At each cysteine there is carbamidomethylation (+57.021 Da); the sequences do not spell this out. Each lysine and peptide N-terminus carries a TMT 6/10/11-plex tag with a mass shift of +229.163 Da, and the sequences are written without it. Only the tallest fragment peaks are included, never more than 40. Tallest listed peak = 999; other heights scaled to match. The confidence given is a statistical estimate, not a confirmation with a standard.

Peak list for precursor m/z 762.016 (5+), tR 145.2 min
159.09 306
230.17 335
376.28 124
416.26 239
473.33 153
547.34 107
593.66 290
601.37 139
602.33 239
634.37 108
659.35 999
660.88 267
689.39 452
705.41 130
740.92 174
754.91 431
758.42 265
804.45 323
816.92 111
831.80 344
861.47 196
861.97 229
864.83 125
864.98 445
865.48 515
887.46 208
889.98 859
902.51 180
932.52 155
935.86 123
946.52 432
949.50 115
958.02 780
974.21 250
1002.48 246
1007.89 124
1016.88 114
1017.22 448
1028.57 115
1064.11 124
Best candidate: GFLSAEEKGMVNGLWGKVNVDEVGGEALGR
ID confidence: 99%
Elemental formula: C160[13C]12H276N41[15N]3O50S | Calculated mass: 3805.0441 Da | Explained intensity: 77% | Backbone bonds with an ion: 18 of 29 | Species: Felis catus | Measured neutral mass: 3805.044 Da
Ion assignments:
159.09 306 W immonium
230.17 335 intact tag
376.28 124 n/a
416.26 239 y4
473.33 153 n/a
547.34 107 b3
593.66 290 n/a
601.37 139 int. WGK
602.33 239 y6
634.37 108 b4
659.35 999 y7
660.88 267 b8++
689.39 452 b9++
705.41 130 b5
740.92 174 n/a
754.91 431 b10++
758.42 265 y8
804.45 323 b11++
816.92 111 n/a
831.80 344 n/a
861.47 196 b12++
861.97 229 b12++ M+1
864.83 125 n/a
864.98 445 y15++
865.48 515 y15++ M+1
887.46 208 y9
889.98 859 b13++
902.51 180 b19+++
932.52 155 n/a
935.86 123 n/a
946.52 432 b14++
949.50 115 y16-NH3++
958.02 780 y16++
974.21 250 n/a
1002.48 246 y10
1007.89 124 n/a
1016.88 114 b22+++
1017.22 448 n/a
1028.57 115 n/a
1064.11 124 n/a

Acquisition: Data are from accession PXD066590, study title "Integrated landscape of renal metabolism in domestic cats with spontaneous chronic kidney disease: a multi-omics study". The biological material was derived from Felis catus. Sample conditions: material: kidney medulla. The proteins were cleaved with trypsin. What were the spectra measured on? Orbitrap Fusion Lumos.